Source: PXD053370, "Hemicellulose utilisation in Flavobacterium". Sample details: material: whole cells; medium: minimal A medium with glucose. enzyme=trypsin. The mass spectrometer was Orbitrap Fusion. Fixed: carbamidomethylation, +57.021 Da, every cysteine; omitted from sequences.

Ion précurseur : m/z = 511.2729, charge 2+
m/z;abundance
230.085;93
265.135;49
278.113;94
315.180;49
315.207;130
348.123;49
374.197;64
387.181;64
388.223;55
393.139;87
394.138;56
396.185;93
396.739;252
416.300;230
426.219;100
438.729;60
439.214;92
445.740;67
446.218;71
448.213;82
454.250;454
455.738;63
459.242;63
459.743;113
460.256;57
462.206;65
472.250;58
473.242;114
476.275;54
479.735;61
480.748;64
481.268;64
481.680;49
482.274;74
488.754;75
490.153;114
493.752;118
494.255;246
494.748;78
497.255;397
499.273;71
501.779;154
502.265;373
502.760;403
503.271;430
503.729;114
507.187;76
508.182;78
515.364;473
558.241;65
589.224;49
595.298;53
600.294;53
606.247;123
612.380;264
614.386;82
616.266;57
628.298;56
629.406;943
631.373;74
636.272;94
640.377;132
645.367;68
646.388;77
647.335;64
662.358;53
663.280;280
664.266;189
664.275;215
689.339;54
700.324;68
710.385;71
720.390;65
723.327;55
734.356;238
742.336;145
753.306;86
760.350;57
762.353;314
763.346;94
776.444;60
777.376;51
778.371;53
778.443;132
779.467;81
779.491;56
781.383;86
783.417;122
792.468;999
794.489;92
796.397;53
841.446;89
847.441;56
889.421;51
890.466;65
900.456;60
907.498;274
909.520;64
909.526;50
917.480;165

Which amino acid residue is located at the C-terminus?
R = arginine.

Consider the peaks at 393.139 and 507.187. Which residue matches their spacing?
For a gap of 114.048, the match is asparagine (N), with residue mass 114.043.

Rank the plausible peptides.
NDYNVLKR
Estimated probability: 99%
Alternatives: -

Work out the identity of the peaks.
278.11: int(YN)
315.21: y5 2+
388.22: y6-NH3 2+
393.14: b3
396.74: y6 2+
416.30: y3
445.74: y7-NH3 2+
454.25: y7 2+
490.15: b4-NH3
502.27: precursor-H2O 2+
502.76: precursor-NH3 2+
507.19: b4
515.36: y4
589.22: b5-NH3
606.25: b5
612.38: y5-NH3
629.41: y5
792.47: y6
847.44: b7
890.47: y7-NH3
907.50: y7

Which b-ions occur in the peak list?
b3, b4, b5 and b7.